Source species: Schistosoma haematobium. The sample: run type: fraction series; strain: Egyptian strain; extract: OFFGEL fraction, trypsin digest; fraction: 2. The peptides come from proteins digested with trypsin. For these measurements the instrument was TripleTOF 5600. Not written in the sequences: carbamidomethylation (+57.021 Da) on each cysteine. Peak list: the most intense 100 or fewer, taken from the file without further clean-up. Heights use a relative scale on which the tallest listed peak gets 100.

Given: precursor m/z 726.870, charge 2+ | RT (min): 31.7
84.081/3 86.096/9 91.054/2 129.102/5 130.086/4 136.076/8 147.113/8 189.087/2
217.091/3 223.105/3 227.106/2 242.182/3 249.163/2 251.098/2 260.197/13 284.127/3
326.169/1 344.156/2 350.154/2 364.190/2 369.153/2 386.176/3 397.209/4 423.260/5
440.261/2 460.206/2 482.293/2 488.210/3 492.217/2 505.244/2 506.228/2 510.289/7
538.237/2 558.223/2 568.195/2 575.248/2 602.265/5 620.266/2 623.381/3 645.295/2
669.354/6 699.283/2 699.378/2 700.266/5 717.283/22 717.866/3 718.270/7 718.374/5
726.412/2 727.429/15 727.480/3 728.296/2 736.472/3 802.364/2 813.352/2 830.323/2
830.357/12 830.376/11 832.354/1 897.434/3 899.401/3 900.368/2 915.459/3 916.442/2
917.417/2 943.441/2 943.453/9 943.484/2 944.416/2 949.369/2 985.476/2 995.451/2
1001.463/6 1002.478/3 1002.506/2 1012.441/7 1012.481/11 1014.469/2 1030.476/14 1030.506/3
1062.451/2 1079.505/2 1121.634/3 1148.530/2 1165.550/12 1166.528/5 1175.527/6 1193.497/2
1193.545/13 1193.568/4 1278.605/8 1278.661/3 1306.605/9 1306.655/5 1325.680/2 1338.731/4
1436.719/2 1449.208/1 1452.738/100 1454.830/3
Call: DTDRNDIISYLK
Match confidence: 0.99
Runners-up: nothing close
Formula: C62H101N17O23
Calculated monoisotopic mass: 1451.7256 Da
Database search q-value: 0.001
Measured neutral mass: 1451.725 Da
Stretches of unproven order: T2-D3
Assigned peaks:
1452.738,precursor
717.283,b6
1030.476,b9
1193.545,b10
260.197,y2
1165.550,a10
830.357,b7
1012.481,b9-H2O
943.453,b8
86.096,immonium L/I
1306.605,b11
136.076,immonium Y
147.113,y1
510.289,y4
669.354,y11^2+
1175.527,b10-H2O
129.102,y1-H2O
423.260,y3
718.374,precursor-H2O^2+ isotope
700.266,b6-NH3
602.265,b5
130.086,y1-NH3
84.081,immonium K-NH3
915.459,a8
717.866,precursor-H2O^2+
623.381,y5
1121.634,y9
386.176,internal DRN
488.210,b4
736.472,y6
645.295,b11-NH3^2+
813.352,b7-NH3
364.190,internal ISY
802.364,a7
699.283,b6-H2O
189.087,a2